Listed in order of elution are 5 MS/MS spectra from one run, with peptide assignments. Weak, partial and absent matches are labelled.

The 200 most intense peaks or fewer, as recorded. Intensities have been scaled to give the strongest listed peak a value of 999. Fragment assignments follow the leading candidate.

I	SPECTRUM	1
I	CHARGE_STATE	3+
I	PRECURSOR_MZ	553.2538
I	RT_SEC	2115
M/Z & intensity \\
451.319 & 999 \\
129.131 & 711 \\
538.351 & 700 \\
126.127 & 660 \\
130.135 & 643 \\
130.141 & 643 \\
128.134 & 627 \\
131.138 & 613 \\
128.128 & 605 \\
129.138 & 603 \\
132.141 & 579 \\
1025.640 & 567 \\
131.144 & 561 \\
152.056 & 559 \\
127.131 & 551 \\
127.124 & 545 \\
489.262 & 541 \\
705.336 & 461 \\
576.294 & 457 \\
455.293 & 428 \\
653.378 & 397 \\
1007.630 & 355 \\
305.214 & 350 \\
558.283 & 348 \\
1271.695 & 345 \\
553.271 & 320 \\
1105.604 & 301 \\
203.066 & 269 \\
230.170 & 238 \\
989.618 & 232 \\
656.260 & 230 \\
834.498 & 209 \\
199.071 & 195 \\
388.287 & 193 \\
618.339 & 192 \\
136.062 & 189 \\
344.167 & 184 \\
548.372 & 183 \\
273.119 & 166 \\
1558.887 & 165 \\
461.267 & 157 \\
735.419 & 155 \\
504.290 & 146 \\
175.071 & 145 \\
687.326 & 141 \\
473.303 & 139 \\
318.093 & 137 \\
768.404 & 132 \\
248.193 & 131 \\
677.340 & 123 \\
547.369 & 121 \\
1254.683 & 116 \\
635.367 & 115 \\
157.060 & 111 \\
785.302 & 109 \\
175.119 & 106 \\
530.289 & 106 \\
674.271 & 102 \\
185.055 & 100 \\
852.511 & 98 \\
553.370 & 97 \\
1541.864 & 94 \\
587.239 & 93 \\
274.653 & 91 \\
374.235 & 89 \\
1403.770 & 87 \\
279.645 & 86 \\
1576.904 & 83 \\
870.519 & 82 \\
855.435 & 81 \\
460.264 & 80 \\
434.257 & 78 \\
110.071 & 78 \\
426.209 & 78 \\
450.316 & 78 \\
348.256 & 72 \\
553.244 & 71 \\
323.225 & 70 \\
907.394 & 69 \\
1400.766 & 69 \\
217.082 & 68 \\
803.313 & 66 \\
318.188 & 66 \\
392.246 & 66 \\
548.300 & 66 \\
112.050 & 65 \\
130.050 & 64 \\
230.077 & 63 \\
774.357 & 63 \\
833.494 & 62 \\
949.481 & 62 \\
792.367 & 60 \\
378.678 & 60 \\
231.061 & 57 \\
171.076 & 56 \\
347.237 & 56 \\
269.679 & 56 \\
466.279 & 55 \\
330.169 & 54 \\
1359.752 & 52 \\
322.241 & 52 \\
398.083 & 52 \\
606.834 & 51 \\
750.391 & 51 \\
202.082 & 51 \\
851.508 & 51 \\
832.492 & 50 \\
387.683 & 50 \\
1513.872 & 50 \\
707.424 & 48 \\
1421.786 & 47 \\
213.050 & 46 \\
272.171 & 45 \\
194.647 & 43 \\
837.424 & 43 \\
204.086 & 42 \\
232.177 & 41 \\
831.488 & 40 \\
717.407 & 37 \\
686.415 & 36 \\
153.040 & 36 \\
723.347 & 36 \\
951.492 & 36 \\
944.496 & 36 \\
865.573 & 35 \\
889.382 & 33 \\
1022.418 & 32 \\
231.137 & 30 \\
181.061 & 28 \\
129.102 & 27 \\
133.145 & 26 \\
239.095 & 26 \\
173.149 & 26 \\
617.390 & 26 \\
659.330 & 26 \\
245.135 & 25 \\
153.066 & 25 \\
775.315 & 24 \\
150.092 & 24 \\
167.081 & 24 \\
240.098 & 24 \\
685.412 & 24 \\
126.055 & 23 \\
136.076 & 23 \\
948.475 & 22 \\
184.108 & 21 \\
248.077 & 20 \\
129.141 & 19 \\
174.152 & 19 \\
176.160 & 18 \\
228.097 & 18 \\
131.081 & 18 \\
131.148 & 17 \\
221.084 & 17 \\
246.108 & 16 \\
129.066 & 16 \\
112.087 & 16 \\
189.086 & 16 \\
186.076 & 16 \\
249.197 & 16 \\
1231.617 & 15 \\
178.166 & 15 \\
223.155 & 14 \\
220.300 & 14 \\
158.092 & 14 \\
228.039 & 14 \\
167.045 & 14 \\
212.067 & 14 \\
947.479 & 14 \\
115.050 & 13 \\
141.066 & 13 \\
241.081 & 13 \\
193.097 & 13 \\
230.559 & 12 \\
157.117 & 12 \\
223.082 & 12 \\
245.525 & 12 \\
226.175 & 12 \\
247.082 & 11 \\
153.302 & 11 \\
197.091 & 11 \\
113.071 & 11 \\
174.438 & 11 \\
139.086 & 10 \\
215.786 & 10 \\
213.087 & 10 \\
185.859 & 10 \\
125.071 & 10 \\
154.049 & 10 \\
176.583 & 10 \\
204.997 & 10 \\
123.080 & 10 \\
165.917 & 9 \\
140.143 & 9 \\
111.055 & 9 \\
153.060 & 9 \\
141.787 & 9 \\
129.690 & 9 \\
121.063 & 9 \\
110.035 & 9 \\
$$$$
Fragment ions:
mz,ion
451.319,y1 +K[TMTpro]
538.351,y2 +S
269.679,y2^2+
653.378,y3 +D
768.404,y4 +D
855.435,y5 +S
587.239,b2 +[TMTpro]-S[Phospho]D
674.271,b3 +S
803.313,b4 +E
635.367,y3-H2O
318.188,y3-H2O^2+
750.391,y4-H2O
837.424,y5-H2O
489.262,b2-H3PO4
576.294,b3-H3PO4
656.260,b3-H2O
705.336,b4-H3PO4
785.302,b4-H2O
792.367,b5-H3PO4
907.394,b6-H3PO4
1022.418,b7-H3PO4
775.315,a4
318.093,int SDD
305.214,cleaved tag
126.127,tag reporter
127.124,tag reporter
127.131,tag reporter
128.128,tag reporter
128.134,tag reporter
129.131,tag reporter
129.138,tag reporter
129.141,tag reporter
130.135,tag reporter
130.141,tag reporter
131.138,tag reporter
131.144,tag reporter
131.148,tag reporter
132.141,tag reporter
133.145,tag reporter
Candidate sequences:
  [TMTpro]-S[Phospho]DSESDDSK[TMTpro] (near certain, 99%)

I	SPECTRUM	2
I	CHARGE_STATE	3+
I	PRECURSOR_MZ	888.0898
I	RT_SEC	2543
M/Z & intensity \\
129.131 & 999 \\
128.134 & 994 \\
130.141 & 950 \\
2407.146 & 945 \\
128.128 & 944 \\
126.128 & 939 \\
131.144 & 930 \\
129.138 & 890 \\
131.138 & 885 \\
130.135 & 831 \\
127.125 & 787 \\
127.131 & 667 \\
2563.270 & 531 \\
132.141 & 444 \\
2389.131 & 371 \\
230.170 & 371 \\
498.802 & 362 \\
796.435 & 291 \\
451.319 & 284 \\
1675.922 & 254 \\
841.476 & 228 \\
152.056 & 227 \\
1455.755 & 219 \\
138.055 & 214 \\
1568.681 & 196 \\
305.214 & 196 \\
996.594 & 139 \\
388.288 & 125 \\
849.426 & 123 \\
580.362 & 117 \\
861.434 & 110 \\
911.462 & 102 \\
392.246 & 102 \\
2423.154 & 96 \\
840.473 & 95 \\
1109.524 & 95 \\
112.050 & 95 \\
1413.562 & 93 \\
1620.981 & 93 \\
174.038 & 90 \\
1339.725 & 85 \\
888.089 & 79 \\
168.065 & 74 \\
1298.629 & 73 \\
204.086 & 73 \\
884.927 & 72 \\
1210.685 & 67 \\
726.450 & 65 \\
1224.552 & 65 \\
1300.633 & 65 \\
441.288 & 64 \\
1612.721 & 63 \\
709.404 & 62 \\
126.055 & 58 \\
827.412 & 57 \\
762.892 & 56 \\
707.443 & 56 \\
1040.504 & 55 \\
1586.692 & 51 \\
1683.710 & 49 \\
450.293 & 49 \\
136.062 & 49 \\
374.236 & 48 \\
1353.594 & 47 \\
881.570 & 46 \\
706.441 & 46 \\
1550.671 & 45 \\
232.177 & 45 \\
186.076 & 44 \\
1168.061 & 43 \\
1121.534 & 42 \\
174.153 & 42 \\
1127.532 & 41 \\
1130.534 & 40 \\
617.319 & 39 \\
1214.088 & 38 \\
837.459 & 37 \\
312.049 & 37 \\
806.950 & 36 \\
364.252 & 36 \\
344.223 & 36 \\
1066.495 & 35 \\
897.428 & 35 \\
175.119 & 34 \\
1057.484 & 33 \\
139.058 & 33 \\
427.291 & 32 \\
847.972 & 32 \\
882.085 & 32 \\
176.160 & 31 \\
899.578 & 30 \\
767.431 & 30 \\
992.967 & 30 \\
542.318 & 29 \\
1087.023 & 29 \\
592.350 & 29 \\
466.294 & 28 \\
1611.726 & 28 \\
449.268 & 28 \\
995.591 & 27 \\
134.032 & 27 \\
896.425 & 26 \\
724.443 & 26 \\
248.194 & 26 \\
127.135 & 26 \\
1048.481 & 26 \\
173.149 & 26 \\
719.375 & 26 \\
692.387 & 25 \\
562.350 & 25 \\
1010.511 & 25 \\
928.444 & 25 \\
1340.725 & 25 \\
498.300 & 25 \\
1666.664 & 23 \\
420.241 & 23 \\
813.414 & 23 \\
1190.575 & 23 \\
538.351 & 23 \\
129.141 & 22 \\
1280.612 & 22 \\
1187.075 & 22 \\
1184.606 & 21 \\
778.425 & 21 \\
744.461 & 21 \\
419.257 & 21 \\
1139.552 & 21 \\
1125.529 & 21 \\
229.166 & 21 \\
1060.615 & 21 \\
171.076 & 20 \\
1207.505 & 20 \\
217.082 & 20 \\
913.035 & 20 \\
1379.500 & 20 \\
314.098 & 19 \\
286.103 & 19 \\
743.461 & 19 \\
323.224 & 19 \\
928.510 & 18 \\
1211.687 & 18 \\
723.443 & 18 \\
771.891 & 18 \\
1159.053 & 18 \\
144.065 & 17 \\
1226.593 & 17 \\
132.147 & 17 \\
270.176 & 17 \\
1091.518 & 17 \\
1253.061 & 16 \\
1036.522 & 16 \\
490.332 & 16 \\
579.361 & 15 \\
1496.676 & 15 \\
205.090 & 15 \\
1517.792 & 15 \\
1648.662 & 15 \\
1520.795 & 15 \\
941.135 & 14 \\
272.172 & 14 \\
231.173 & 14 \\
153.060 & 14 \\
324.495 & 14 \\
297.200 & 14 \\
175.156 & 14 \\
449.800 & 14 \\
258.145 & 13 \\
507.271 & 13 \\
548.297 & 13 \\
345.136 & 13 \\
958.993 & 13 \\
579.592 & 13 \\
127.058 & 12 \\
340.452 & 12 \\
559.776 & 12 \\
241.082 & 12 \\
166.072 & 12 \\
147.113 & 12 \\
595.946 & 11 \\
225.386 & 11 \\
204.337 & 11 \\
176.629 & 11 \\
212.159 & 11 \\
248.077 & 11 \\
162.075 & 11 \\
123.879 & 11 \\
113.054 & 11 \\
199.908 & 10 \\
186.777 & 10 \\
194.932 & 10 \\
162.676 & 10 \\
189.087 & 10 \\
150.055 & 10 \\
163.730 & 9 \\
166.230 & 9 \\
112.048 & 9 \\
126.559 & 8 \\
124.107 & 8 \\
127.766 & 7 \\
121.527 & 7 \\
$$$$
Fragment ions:
mz,ion
451.319,y1 +K[TMTpro]
580.362,y2 +E
709.404,y3 +E
796.435,y4 +S
911.462,y5 +D
1040.504,y6 +E
1207.505,y7 +S[Phospho]
1666.664,y11
392.246,b1 +[TMTpro]-S
449.268,b2 +G
881.570,b3 +K[TMTpro]
441.288,b3^2+
996.594,b4 +N[Deamidated]
498.802,b4^2+
542.318,b5^2+ +S
1455.755,b8 +QED
562.350,y2-H2O
778.425,y4-H2O
1109.524,y7-H3PO4
1224.552,y8-H3PO4
1353.594,y9-H3PO4
1568.681,y11-H3PO4
1648.662,y11-H2O
1683.710,y12-H3PO4
1087.023,y14-H3PO4^2+
719.375,b8-H2O^2+
762.892,b9-H3PO4^2+
827.412,b10-H3PO4^2+
884.927,b11-H3PO4^2+
928.444,b12-H3PO4^2+
992.967,b13-H3PO4^2+
1057.484,b14-H3PO4^2+
364.252,a1
882.085,parent-H2O^3+
888.089,parent^3+
692.387,int GK[TMTpro]N[Deamidated]S
305.214,cleaved tag
126.128,tag reporter
127.125,tag reporter
127.131,tag reporter
127.135,tag reporter
128.128,tag reporter
128.134,tag reporter
129.131,tag reporter
129.138,tag reporter
129.141,tag reporter
130.135,tag reporter
130.141,tag reporter
131.138,tag reporter
131.144,tag reporter
132.141,tag reporter
132.147,tag reporter
Candidate sequences:
  [TMTpro]-SGK[TMTpro]N[Deamidated]SQEDS[Phospho]EDSEEK[TMTpro] (very likely, 90%)

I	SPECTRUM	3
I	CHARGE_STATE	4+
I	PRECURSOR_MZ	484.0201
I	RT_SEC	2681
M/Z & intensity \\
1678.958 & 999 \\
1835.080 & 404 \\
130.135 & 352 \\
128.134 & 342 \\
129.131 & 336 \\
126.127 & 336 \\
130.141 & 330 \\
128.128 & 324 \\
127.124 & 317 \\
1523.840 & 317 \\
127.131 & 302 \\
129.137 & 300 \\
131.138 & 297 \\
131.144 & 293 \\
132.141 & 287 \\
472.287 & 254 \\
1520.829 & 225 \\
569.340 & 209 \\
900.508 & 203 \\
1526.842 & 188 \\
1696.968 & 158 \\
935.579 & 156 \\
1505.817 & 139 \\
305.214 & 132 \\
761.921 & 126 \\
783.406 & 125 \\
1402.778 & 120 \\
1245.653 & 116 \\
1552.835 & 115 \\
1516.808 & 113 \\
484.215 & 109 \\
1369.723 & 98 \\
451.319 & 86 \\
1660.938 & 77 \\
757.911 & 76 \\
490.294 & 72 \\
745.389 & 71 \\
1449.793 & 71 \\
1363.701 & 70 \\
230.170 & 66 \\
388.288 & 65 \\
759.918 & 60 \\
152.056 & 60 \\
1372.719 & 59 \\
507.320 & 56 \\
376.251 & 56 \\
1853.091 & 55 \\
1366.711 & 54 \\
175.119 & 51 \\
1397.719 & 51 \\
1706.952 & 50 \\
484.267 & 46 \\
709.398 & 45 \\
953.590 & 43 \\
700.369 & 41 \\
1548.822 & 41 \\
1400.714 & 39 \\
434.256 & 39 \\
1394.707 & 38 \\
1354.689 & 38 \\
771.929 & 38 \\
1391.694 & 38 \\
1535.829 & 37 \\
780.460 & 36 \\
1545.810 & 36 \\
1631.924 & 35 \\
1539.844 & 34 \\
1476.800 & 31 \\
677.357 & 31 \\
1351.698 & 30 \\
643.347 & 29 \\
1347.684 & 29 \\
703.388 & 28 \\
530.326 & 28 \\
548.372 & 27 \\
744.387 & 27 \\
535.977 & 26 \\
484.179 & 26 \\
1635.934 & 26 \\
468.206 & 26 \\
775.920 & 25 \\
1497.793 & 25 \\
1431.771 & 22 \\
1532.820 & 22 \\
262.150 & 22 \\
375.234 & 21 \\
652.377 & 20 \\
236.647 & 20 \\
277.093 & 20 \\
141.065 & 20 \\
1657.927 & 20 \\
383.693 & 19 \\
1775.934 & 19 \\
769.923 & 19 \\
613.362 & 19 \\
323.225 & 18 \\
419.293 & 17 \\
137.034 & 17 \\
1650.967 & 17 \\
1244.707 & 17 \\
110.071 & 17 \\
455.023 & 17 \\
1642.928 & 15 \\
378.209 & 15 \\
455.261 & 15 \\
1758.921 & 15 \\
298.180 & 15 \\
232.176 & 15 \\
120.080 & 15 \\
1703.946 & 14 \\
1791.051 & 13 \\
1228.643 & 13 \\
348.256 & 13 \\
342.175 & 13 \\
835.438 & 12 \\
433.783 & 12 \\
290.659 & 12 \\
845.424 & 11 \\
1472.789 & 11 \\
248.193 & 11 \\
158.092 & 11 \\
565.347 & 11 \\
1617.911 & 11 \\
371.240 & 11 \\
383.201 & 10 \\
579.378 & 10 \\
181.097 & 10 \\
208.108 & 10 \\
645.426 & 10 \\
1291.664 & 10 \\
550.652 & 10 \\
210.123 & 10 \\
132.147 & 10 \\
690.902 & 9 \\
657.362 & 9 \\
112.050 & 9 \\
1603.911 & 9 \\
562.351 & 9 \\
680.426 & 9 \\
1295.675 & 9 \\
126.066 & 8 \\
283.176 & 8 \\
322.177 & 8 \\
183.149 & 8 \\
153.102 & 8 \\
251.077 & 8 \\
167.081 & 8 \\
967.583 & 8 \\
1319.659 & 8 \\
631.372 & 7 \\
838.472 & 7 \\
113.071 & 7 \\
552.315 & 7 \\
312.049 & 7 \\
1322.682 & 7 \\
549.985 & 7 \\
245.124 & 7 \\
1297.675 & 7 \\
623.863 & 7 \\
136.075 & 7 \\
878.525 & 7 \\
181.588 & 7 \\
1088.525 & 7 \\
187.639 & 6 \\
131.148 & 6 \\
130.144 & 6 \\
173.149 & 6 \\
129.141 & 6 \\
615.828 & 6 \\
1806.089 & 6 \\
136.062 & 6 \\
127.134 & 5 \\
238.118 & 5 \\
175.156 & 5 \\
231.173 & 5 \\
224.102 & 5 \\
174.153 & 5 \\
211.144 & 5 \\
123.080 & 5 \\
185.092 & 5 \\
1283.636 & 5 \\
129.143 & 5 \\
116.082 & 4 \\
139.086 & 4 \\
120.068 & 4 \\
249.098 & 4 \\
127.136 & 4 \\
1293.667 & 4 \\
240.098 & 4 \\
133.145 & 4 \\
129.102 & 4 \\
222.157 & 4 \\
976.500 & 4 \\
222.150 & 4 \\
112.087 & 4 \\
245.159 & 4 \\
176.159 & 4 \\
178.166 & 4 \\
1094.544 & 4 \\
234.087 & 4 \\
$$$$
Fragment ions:
mz,ion
175.119,y1 +R
262.150,y2 +S
375.234,y3 +L
472.287,y4 +P
236.647,y4^2+
569.340,y5 +P
1363.701,b12
158.092,y1-NH3
245.124,y2-NH3
455.261,y4-NH3
552.315,y5-NH3
652.377,y6-H2O
112.087,immonium R-NH3
305.214,cleaved tag
126.127,tag reporter
127.124,tag reporter
127.131,tag reporter
127.134,tag reporter
127.136,tag reporter
128.128,tag reporter
128.134,tag reporter
129.131,tag reporter
129.137,tag reporter
129.141,tag reporter
129.143,tag reporter
130.135,tag reporter
130.141,tag reporter
130.144,tag reporter
131.138,tag reporter
131.144,tag reporter
131.148,tag reporter
132.141,tag reporter
132.147,tag reporter
133.145,tag reporter
Candidate sequences:
  [TMTpro]-VEVESGGSAAATPPLSR via the M+1 peak (toss-up, 55%)

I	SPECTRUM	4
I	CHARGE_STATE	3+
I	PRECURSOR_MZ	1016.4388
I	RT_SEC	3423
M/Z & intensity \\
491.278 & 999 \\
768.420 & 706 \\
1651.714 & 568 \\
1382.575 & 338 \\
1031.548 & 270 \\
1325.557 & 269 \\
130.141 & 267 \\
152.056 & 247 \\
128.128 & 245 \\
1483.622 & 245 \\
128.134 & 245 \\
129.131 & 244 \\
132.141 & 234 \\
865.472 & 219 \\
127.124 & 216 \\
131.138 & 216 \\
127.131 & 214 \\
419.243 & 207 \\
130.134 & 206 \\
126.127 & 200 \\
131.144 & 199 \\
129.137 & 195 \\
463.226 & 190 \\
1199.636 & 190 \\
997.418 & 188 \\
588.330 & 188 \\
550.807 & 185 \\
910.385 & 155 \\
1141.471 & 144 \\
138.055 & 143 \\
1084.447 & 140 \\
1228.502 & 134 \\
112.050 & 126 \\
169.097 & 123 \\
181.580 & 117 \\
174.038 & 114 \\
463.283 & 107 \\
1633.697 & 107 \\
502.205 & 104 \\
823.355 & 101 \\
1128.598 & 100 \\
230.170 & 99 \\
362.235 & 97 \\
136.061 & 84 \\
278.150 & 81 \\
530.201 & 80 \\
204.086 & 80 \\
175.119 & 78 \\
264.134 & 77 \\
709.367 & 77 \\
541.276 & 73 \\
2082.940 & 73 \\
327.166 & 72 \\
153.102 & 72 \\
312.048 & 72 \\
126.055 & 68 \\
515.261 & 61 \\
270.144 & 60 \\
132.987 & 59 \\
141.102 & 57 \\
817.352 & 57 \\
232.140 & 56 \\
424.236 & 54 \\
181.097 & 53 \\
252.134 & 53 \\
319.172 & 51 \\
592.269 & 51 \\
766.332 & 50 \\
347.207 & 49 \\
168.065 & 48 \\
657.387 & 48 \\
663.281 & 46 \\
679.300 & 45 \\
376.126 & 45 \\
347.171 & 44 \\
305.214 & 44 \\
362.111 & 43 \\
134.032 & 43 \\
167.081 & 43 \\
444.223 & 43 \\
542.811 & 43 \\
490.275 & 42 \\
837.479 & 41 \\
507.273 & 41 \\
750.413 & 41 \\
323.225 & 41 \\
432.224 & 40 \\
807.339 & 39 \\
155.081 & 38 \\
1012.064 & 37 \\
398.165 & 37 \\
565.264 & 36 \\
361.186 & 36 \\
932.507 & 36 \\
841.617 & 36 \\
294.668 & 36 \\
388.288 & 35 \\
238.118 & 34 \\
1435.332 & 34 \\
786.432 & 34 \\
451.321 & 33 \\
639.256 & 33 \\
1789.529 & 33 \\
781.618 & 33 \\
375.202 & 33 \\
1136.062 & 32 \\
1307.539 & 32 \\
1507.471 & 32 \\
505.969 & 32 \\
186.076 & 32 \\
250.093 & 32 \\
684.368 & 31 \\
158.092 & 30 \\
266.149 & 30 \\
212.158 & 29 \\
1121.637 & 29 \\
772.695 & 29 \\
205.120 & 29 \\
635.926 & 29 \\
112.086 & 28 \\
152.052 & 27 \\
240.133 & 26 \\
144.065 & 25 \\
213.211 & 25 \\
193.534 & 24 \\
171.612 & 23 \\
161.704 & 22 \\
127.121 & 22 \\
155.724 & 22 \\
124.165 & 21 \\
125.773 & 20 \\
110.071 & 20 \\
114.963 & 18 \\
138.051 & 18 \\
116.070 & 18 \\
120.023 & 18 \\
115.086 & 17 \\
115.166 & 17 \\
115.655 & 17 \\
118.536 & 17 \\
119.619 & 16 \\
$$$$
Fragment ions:
mz,ion
175.119,y1 +R
232.140,y2 +G
319.172,y3 +S
463.226,y5 +GS
592.269,y6 +E
679.300,y7 +S
766.332,y8 +S
823.355,y9 +G
910.385,y10 +S
997.418,y11 +S
1084.447,y12 +S
1141.471,y13 +G
1228.502,y14 +S
1325.557,y15 +P
663.281,y15^2+
1382.575,y16 +G
1483.622,y17 +T
1651.714,y19 +PA
362.235,b1 +[TMTpro]-G
491.278,b2 +E
588.330,b3 +P
158.092,y1-NH3
1307.539,y15-H2O
1633.697,y19-H2O
817.352,y19-H2O^2+
2082.940,y24-H3PO4
768.420,b5-H3PO4
865.472,b6-H3PO4
463.283,a2
141.102,int PA-CO
155.081,int GP
169.097,int PA
240.133,int APA
252.134,int PAT-H2O
266.149,int PAP
270.144,int PAT
327.166,int PATG
362.111,int PPS[Phospho]
376.126,int PPT[Phospho]
530.201,int PPS[Phospho]PA
112.086,immonium R-NH3
305.214,cleaved tag
126.127,tag reporter
127.121,tag reporter
127.124,tag reporter
127.131,tag reporter
128.128,tag reporter
128.134,tag reporter
129.131,tag reporter
129.137,tag reporter
130.134,tag reporter
130.141,tag reporter
131.138,tag reporter
131.144,tag reporter
132.141,tag reporter
Candidate sequences:
  [TMTpro]-GEPPT[Phospho]PPS[Phospho]PAPATGPSGSSSGSSEGSSGR via the M+1 peak (near certain, 99%)

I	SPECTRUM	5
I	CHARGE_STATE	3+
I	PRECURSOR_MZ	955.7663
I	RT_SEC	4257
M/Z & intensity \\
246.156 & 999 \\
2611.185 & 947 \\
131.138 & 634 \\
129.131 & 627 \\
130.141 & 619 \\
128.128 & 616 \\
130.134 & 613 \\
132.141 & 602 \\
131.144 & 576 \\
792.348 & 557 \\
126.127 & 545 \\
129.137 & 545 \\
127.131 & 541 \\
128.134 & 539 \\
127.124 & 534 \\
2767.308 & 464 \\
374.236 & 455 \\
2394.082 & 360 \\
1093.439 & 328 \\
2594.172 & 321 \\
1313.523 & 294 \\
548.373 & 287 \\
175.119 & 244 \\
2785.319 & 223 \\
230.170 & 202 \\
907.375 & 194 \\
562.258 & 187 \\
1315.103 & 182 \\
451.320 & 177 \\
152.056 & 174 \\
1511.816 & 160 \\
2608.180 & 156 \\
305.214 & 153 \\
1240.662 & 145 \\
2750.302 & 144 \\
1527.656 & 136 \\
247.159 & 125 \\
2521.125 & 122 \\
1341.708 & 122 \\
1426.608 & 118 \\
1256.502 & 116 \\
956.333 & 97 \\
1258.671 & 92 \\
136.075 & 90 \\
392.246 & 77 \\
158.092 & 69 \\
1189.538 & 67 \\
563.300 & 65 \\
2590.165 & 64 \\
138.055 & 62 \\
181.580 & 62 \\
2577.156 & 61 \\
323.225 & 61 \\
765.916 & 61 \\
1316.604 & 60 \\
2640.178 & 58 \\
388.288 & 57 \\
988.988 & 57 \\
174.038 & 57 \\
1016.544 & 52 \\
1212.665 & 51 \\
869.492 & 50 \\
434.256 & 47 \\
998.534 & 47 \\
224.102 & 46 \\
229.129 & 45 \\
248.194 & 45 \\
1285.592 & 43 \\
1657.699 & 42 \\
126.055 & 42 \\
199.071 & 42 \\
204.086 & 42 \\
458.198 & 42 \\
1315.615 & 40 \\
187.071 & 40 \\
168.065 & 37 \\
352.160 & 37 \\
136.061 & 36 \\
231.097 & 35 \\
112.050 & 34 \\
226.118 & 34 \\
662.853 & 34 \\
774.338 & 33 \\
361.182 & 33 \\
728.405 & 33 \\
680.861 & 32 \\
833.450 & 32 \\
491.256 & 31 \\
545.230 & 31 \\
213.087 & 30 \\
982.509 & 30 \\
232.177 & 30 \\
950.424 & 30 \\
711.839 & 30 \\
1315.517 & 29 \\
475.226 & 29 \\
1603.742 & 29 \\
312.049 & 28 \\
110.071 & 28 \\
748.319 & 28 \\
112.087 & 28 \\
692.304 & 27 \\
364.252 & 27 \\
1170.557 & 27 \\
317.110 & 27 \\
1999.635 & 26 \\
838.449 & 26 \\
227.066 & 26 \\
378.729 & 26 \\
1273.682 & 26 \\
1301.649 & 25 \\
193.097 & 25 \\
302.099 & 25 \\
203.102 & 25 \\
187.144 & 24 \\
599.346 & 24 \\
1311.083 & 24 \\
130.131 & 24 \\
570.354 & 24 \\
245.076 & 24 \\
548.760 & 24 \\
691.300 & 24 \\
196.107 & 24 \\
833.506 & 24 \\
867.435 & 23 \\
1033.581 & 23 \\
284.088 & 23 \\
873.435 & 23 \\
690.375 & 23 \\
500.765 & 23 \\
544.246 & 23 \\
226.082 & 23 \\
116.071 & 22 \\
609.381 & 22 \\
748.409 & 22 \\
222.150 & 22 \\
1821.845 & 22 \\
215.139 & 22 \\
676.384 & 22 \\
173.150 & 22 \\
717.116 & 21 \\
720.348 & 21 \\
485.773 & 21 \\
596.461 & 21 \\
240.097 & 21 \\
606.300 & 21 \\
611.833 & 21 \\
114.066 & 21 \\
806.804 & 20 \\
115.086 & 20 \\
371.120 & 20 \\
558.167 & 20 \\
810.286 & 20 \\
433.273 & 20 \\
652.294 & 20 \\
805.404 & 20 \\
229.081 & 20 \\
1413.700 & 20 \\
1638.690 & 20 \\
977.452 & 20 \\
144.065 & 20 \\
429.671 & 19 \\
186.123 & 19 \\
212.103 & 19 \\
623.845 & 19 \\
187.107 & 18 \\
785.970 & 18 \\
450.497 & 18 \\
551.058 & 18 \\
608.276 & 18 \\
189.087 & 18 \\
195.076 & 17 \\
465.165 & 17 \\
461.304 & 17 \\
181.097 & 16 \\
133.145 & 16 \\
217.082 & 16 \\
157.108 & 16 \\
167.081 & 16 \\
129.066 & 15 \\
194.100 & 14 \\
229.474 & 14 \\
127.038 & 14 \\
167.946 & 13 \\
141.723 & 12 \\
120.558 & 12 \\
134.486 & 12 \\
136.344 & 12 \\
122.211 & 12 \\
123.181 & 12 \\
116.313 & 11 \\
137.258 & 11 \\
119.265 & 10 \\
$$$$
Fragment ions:
mz,ion
175.119,y1 +R
246.156,y2 +A
361.182,y3 +D
181.097,y3^2+
475.226,y4 +N
562.258,y5 +S
691.300,y6 +E
792.348,y7 +T
907.375,y8 +D
1093.439,y10 +GE
1256.502,y11 +Y
1313.523,y12 +G
1426.608,y13 +L
1527.656,y14 +T
2394.082,y21
548.760,b6^2+
720.348,b9^2+ +LET
805.404,b11^2+ +LG
157.108,y1-H2O
158.092,y1-NH3
229.129,y2-NH3
458.198,y4-NH3
544.246,y5-H2O
545.230,y5-NH3
774.338,y7-H2O
1638.690,y15-H2O
599.346,b3-H3PO4
869.492,b5-H3PO4
998.534,b6-H3PO4
1240.662,b8-H3PO4
1341.708,b9-H3PO4
711.839,b9-NH3^2+
1511.816,b11-H3PO4
187.071,int GE
187.144,int TL-CO
189.087,int DT-CO
199.071,int DT-H2O
203.102,int ET-CO
213.087,int ET-H2O
215.139,int TL
217.082,int DT
226.118,int PQ
227.066,int ED-H2O
231.097,int ET
245.076,int ED
284.088,int GED-H2O
302.099,int GED
317.110,int SND
465.165,int YGED
112.087,immonium R-NH3
136.075,immonium Y
305.214,cleaved tag
126.127,tag reporter
127.124,tag reporter
127.131,tag reporter
128.128,tag reporter
128.134,tag reporter
129.131,tag reporter
129.137,tag reporter
130.131,tag reporter
130.134,tag reporter
130.141,tag reporter
131.138,tag reporter
131.144,tag reporter
132.141,tag reporter
133.145,tag reporter
247.159,y2 M+1
Candidate sequences:
  [TMTpro]-S[Phospho]PQRNELETLGYGEDTESNDAR (very likely, 85%)
  [TMTpro]-SPQRNELET[Phospho]LGYGEDTESNDAR (long shot, 10%)
The peaks do not settle the modification site.

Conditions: The specimen is from Mus musculus. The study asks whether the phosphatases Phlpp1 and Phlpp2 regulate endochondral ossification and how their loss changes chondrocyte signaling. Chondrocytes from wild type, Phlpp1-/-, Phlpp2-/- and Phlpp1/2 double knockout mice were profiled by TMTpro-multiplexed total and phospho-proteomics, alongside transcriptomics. Experimental condition: material: chondrocytes; extract: phosphopeptide enriched (Fe-NTA); fraction: 02. For digestion, trypsin was used. Note that the instrument was Orbitrap Fusion Lumos.